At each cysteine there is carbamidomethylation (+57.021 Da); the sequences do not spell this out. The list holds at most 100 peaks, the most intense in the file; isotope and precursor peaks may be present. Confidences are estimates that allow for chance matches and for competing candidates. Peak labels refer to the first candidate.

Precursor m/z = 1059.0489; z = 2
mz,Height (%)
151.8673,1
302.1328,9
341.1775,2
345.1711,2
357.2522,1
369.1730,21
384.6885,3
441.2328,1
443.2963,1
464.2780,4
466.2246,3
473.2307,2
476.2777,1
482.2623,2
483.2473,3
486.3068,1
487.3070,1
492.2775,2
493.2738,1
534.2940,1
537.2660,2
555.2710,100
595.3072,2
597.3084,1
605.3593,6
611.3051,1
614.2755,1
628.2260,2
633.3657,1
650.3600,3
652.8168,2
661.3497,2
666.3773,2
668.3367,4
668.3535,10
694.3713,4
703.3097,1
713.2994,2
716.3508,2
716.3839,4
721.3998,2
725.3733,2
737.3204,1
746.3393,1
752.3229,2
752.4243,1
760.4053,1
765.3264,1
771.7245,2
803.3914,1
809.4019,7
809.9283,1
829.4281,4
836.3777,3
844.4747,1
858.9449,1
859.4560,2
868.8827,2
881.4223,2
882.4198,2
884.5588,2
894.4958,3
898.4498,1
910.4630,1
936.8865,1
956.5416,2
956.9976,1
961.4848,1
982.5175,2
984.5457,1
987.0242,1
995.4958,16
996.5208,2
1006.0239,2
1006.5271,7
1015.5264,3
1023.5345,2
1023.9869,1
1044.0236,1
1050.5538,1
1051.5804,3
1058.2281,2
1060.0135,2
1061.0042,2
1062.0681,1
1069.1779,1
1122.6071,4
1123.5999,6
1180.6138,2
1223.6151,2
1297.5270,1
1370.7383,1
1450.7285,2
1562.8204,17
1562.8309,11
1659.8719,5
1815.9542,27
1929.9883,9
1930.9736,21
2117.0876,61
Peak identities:
* 302.1328 = y3
* 369.1730 = int PGVD
* 441.2328 = int PTEL
* 466.2246 = int PGVDP
* 486.3068 = b4
* 537.2660 = y6-18
* 555.2710 = y6
* 595.3072 = int PTELPG
* 633.3657 = b5
* 650.3600 = y7-18
* 668.3535 = y7
* 725.3733 = b12(2+)
* 858.9449 = b15(2+)
* 894.4958 = b7
* 898.4498 = y9
* 956.9976 = b17-18(2+)
* 995.4958 = y10
* 1006.0239 = b18-17(2+)
* 1023.5345 = b8
* 1122.6071 = b9
* 1223.6151 = y12
* 1562.8204 = b13
* 1659.8719 = b14
* 1815.9542 = b16
* 1930.9736 = b17
* 2117.0876 = parent
Plausible peptides: {"KIPFFNFEVPTELPGVDPA": "99%"}
Mods: none | Calculated mass: 2116.0881 Da | Explained intensity: 65% | Bonds covered: 12 of 18 | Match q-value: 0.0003 | Peptide ends: one end was not made by the enzyme

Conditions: The digesting enzyme was trypsin.